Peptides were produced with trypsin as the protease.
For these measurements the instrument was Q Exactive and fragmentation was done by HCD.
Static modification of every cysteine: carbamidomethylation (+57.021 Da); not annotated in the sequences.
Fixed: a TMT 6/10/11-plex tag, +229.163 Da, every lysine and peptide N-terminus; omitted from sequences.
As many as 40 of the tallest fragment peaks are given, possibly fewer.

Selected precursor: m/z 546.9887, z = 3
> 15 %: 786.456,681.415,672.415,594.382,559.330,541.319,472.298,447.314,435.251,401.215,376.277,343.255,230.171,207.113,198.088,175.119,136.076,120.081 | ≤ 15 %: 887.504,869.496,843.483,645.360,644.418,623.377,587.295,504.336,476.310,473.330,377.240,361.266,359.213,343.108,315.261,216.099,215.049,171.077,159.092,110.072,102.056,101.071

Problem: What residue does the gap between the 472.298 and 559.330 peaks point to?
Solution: Gap: 87.032 | Match: serine (S) | Residue mass: 87.032

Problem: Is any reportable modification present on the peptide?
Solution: No, none to report.

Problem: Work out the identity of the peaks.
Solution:
- y1, 376.277
- y2, 447.314
- y3, 594.382
- y4, 681.415
- b1, 359.213
- b2, 472.298
- b3, 559.330
- b4, 672.415
- b5, 786.456
- b6, 887.504
- b6-H2O, 869.496
- a4, 644.418
- NT-H2O internal, 198.088
- NT internal, 216.099
- imm(E), 102.056
- imm(F), 120.081
- intact tag, 230.171

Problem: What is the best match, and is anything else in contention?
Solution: {"ELSLNTASFAK": "high"}

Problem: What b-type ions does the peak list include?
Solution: b1, b2, b3, b4, b5 and b6.

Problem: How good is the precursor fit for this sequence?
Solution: Using the theoretical m/z of 546.9871, one obtains an error of +3.0 ppm.

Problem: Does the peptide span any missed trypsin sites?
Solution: No missed sites.